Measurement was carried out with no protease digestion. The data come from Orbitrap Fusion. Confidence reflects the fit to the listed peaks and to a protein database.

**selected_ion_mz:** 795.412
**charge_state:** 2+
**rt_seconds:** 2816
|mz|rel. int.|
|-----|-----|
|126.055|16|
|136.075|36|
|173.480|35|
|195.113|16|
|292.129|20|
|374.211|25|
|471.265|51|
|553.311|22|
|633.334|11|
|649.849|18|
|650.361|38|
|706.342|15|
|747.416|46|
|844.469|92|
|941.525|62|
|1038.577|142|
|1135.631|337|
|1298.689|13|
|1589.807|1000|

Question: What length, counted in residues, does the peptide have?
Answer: Residue count: 14.

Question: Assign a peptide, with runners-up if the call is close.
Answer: YQYPPPPPPPPPSR 99%

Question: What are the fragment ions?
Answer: imm. Y at 136.075; internal PP at 195.113; b2 at 292.129; y7++ at 374.211; y9++ at 471.265; y5 at 553.311; y6-NH3 at 633.334; y12++ at 649.849; y6 at 650.361; y7 at 747.416; y8 at 844.469; y9 at 941.525; y10 at 1038.577; y11 at 1135.631; y12 at 1298.689; p at 1589.807